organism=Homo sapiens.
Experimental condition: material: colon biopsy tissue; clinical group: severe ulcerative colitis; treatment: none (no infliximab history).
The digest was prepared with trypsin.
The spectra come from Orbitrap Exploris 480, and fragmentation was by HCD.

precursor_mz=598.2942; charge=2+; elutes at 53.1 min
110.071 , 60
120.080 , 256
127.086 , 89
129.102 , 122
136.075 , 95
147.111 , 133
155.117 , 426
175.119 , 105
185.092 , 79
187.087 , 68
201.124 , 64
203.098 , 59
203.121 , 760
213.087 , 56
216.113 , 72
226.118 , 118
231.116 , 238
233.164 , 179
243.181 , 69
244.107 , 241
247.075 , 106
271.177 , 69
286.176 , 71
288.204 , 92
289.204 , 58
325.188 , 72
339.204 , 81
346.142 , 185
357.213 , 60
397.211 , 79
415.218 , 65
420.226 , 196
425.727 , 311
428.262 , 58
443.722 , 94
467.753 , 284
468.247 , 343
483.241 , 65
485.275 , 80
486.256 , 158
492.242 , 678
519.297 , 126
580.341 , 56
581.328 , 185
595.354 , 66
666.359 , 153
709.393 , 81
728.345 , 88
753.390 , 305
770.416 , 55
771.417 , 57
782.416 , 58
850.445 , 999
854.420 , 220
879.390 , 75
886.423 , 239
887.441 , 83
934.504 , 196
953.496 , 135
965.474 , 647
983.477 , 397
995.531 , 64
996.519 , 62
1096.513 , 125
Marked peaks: 120.080 -> imm F, 129.102 -> y1-H2O, 147.111 -> y1, 203.121 -> a2, 231.116 -> b2, 346.142 -> b3, 425.727 -> y7++, 483.241 -> y8++, 519.297 -> y4, 666.359 -> y5, 753.390 -> y6, 850.445 -> y7, 965.474 -> y8, 1096.513 -> y9
Sequences that fit:
1. VMDPSFKM(ox)PK | moderate, 65%
2. VDMPSFKM(ox)PK | very weak, 10%
3. something else | very weak, 25%